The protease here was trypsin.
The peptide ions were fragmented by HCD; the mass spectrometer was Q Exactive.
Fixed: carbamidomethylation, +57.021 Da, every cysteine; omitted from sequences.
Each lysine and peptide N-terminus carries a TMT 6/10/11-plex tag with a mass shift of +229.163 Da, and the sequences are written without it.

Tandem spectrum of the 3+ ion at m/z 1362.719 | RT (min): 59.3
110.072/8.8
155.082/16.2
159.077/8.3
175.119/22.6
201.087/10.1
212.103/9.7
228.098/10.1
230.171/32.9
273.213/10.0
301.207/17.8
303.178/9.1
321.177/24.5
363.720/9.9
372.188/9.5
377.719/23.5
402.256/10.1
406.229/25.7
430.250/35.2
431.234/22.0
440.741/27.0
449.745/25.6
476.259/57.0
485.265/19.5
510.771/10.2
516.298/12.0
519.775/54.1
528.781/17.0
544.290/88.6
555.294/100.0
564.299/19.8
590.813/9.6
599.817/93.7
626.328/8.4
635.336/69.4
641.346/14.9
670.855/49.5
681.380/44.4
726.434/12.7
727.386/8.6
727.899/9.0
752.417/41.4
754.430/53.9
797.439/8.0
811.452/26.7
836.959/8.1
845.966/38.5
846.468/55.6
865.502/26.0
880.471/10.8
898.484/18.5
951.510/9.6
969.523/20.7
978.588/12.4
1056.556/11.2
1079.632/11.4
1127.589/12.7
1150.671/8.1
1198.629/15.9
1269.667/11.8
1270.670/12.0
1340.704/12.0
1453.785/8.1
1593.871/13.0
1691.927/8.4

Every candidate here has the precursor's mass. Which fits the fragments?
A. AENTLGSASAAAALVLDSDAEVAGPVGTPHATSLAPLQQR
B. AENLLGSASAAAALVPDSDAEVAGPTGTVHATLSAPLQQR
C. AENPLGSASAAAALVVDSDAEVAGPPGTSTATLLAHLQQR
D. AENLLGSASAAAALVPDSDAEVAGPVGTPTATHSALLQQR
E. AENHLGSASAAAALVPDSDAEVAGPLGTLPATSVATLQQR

C, namely AENPLGSASAAAALVVDSDAEVAGPPGTSTATLLAHLQQR. b and y ions matched to peaks: 7 for A, 6 for B, 26 for C, 6 for D and 6 for E.

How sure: high
Interpreted peaks:
- H immonium, 110.072
- int. GP, 155.082
- int. SA, 159.077
- y1, 175.119
- int. AE, 201.087
- int. NP, 212.103
- whole tag, 230.171
- a1, 273.213
- b1, 301.207
- y2, 303.178
- a2, 402.256
- b2, 430.250
- y3, 431.234
- a3, 516.298
- b3, 544.290
- b4, 641.346
- y5, 681.380
- a5, 726.434
- y6, 752.417
- b5, 754.430
- y15++, 797.439
- b6, 811.452
- y16-H2O++, 836.959
- y16++, 845.966
- y16++ iso1, 846.468
- y7, 865.502
- b7-H2O, 880.471
- b7, 898.484
- b8-H2O, 951.510
- b8, 969.523
- y8, 978.588
- b9, 1056.556
- y9, 1079.632
- b10, 1127.589
- y10, 1150.671
- b11, 1198.629
- b12, 1269.667
- b12 iso1, 1270.670
- b13, 1340.704
- b14, 1453.785
- y15, 1593.871